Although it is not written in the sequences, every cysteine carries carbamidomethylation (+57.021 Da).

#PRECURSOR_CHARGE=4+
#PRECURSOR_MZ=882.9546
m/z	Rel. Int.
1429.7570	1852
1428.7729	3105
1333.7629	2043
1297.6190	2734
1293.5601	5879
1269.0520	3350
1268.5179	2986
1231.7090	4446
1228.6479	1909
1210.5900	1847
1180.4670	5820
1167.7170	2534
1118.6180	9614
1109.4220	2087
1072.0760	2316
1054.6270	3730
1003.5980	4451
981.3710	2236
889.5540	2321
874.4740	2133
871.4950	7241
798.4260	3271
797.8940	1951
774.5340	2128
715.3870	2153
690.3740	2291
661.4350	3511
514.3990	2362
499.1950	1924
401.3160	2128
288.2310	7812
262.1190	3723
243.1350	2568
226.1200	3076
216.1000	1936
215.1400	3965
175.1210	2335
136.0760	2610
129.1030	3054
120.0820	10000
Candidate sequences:
1) ELVDDLAM(+15.99)QAVANPQVQYVSIEDIPEEIKQK (0.60)
2) none of these (0.40)
Neutral mass: 3527.789 Da
Labelled peaks: y1-H2O (129.1030) | immonium Y (136.0760) | a2 (215.1400) | b2 (243.1350) | y7 (871.4950) | y18^2+ (1072.0760) | y10 (1228.6479) | y12 (1428.7729)

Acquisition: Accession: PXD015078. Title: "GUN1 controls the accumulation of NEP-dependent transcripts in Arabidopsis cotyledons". This one is from Arabidopsis thaliana. Sample conditions: strain: Col-0; genotype: wild type; material: seedlings (cotyledons); treatment: none (no lincomycin); time: 6 days after sowing; extract: soluble protein fraction. The proteins underwent trypsin digestion. Spectrometer: Q Exactive.